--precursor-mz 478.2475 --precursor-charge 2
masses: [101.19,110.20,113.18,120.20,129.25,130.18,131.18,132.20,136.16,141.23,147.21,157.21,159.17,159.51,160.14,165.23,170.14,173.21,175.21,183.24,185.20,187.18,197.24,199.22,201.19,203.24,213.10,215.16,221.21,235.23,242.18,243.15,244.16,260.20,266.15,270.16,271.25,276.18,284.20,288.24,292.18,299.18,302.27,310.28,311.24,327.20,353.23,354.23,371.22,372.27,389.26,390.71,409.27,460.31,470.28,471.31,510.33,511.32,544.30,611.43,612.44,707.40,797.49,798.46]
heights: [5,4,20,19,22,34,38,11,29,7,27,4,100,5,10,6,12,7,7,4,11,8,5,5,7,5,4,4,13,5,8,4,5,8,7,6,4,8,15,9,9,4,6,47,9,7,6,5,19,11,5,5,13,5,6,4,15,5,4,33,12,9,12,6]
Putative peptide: GTWTTVYK
Certainty: almost certain
Mods: none; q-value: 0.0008; Protein: Hemocytin isoform X1 (LOC411597, A0A7M7GRN2); Taxon: Apis mellifera
Matched peaks: {"129.25": "y1-H2O", "130.18": "y1-NH3", "131.18": "a2", "136.16": "Y immonium", "141.23": "b2-H2O", "147.21": "y1", "292.18": "y2-H2O", "310.28": "y2", "327.20": "b3-H2O", "409.27": "y3", "510.33": "y4", "511.32": "y4 iso1", "611.43": "y5", "612.44": "y5 iso1", "797.49": "y6", "798.46": "y6 iso1"}

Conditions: Organism of origin: Apis mellifera. Hemolymph hemocytes pelleted, washed with EDTA-DPBS or EDTA-ABC, cell-surface shaving with trypsin 1 h at 37°C, supernatant further digested 16 h, Omix tip cleanup; nano LC (uPAC column) on Orbitrap Exploris 240, 60 min DDA shotgun. The sample: material: hemocytes; extract: cell-surface tryptic shaving peptides. The sample was digested using trypsin. Acquired on Orbitrap Exploris 240 with HCD. Low-resolution MS/MS; allow 0.5 m/z on fragment masses.